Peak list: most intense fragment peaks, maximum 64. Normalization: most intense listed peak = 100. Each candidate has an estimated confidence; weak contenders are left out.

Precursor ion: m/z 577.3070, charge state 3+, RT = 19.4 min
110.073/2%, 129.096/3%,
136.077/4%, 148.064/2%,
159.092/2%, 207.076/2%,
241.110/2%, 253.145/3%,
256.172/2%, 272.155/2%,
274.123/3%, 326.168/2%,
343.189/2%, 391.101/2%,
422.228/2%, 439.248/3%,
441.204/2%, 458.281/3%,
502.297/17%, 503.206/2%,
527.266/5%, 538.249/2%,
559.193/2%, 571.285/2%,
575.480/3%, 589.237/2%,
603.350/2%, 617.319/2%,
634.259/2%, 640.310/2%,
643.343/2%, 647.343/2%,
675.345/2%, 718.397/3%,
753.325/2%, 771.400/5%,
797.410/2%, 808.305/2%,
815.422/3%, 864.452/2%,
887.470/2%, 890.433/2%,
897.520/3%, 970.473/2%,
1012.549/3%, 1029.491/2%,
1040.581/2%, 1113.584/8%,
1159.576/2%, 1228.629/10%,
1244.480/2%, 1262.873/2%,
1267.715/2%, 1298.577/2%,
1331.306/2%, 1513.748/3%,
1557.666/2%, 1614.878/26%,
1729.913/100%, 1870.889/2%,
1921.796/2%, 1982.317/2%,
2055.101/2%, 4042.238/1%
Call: DWRLLRGDTDVRVE
Confidence: fairly high
Competing matches: none
Theoretical neutral mass: 1728.8907 Da | Mass error: +4.9 ppm | Share of listed intensity explained: 62% | Cleavages seen: 7 of 13 | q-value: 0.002 | Neutral mass: 1728.899 Da
Peak identities:
| m/z | ion |
|---|---|
| 148.064 | y1 |
| 502.297 | y4 |
| 617.319 | y5 |
| 890.433 | y8 |
| 1614.878 | y13 |
| 897.520 | b7 |
| 1012.549 | b8 |
| 1113.584 | b9 |
| 1228.629 | b10 |
| 1029.491 | y9-NH3 |
| 274.123 | a2 |
| 1729.913 | precursor |
| 159.092 | immonium W |

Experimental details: Sample species: Homo sapiens. Sample details: run type: fraction series; material: HLA-homozygous B lymphoblastoid cells; medium: RPMI with 15% fetal bovine serum and sodium pyruvate; extract: HLA-DQ-bound peptides (SPVL3 antibody affinity eluate); fraction: RP-HPLC fraction 21. Peptides analyzed as is, no protease digest. The measurements were made on TripleTOF 5600.